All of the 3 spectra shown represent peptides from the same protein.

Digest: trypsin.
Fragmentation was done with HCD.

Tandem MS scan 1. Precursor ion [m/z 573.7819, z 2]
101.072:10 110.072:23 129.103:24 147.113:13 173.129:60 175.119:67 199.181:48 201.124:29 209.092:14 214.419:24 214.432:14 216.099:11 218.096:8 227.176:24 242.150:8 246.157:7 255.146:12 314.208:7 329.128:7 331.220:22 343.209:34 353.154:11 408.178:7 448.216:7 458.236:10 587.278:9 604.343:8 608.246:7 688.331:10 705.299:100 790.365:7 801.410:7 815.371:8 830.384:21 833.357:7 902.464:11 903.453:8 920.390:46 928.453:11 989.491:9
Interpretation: LLSQPC[+57.0215]ASDR
P(correct): 0.99
Peak identities: imm. Q 101.072, int. LS-CO 173.129, y1 175.119, a2 199.181, int. LS 201.124, int. SQ 216.099, b2 227.176, b3 314.208, int. PC[+57.0215]A 329.128, y6²⁺ 353.154, y7-H2O²⁺ 408.178, y4 448.216, y5 608.246, y6 705.299, y7 833.357, y8 920.390

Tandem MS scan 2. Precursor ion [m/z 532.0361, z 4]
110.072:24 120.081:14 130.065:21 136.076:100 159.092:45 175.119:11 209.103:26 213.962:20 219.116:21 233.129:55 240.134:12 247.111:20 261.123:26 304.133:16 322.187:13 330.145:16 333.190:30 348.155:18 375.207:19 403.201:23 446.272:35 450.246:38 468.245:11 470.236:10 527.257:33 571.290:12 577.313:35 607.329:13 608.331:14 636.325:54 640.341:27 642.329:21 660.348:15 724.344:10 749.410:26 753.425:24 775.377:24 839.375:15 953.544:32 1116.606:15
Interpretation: HAIQWLYPYSILLGHEGK
P(correct): 0.99
Peak identities: imm. H 110.072, imm. Y 136.076, imm. W 159.092, b2 209.103, int. YP-CO 233.129, int. YP 261.123, b3 322.187, int. PYS-H2O 330.145, int. PYS 348.155, b6²⁺ 375.207, b4 450.246, y4 470.236, y5 527.257, y11²⁺ 607.329, a5 608.331, b5 636.325, y6 640.341, b17³⁺ 660.348, b6 749.410, y7 753.425, y9 953.544, y10 1116.606
Looks chimeric with: M[+15.9949]VGVPAALDM[+15.9949]MLTGR (3+), giving y1 175.119, b2 247.111, b3 304.133, y3 333.190, b4 403.201, y4 446.272, b6 571.290, y5 577.313, b7 642.329, y6 724.344, y7 839.375

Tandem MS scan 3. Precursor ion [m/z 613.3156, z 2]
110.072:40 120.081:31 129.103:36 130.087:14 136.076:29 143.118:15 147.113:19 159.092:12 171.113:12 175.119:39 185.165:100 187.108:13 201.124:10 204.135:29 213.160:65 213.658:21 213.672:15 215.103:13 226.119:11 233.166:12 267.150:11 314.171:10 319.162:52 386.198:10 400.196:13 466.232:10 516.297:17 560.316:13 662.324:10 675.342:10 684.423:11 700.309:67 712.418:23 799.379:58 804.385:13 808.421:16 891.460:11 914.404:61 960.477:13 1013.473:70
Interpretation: LVVDVSGSMYR
P(correct): 0.99
Peak identities: imm. Y 136.076, y1 175.119, a2 185.165, int. VS 187.108, b2 213.160, int. VD 215.103, int. VVD 314.171, y7²⁺ 400.196, y6 700.309, y7 799.379, y8 914.404, y9 1013.473
Looks chimeric with: RVM[+15.9949]IPVPAGVEDGQTVR (3+), giving b4 516.297, y5 560.316, y6 675.342, b6 712.418, y7 804.385, y9 960.477

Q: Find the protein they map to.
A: von Willebrand factor A domain-containing protein 8 (VWA8, A3KMH1, Homo sapiens).